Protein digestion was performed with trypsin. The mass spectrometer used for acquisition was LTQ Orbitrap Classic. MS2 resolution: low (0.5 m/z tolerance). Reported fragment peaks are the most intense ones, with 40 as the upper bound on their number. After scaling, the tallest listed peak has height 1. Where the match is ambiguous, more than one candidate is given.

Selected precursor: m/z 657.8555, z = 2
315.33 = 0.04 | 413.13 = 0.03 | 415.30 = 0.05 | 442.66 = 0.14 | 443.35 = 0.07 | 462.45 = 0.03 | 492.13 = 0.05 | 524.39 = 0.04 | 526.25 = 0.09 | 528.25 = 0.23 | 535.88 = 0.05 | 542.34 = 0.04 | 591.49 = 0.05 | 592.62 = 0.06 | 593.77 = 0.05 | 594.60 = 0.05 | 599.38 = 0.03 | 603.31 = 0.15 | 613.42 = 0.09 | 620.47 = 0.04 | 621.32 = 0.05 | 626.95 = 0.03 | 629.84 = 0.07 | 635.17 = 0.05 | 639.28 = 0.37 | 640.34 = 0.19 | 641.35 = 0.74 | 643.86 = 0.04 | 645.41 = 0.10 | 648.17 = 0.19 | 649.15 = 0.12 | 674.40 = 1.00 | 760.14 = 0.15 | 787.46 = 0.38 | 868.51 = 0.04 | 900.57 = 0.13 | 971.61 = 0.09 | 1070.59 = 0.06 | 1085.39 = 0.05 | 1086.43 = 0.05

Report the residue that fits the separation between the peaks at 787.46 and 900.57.
Gap 113.11: leucine or isoleucine (L/I), residue mass 113.08.

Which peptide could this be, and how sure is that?
MIVALLPDTGER
Conf.: 99%

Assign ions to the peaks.
415.30	b4
528.25	b5
535.88	y10++
592.62	y11++
613.42	a6
641.35	b6
674.40	y6
787.46	y7
900.57	y8
971.61	y9
1070.59	y10

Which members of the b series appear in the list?
b4, b5 and b6.

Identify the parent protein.
Cysteine synthase (cysK1_1, A0A174L5K8), residues 290 to 301 (shared; other genes: 1).